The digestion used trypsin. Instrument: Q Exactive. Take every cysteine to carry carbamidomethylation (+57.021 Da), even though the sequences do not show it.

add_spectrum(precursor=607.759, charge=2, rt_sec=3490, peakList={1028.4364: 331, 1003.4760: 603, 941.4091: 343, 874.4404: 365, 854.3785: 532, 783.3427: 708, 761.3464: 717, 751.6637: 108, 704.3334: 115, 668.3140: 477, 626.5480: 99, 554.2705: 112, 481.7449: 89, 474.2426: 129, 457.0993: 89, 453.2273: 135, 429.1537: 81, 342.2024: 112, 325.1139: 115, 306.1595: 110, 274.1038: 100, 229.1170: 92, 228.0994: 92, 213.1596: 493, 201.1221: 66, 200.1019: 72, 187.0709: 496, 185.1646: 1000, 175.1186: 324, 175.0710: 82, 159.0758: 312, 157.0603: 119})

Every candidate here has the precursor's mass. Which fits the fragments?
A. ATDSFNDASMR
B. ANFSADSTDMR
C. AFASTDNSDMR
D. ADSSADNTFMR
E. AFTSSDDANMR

Best fit: D
Compare the matched b and y ions: 2 for A, 2 for B, 2 for C, 11 for D and 2 for E.

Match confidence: secure, 99%
Ion assignments:
m/z 783.3427: y6
m/z 854.3785: y7
m/z 187.0709: b2
m/z 668.3140: y5
m/z 941.4091: y8
m/z 1028.4364: y9
m/z 175.1186: y1
m/z 159.0758: a2
m/z 453.2273: y3
m/z 157.0603: internal SS-H2O
m/z 554.2705: y4
m/z 306.1595: y2
m/z 274.1038: b3
m/z 175.0710: internal SS
Likely interfering peptide: LVELGTEQGNR (2+), giving b2 213.1596, b3 342.2024, y4 474.2426, y6 704.3334, y7 761.3464, y8 874.4404, y9 1003.4760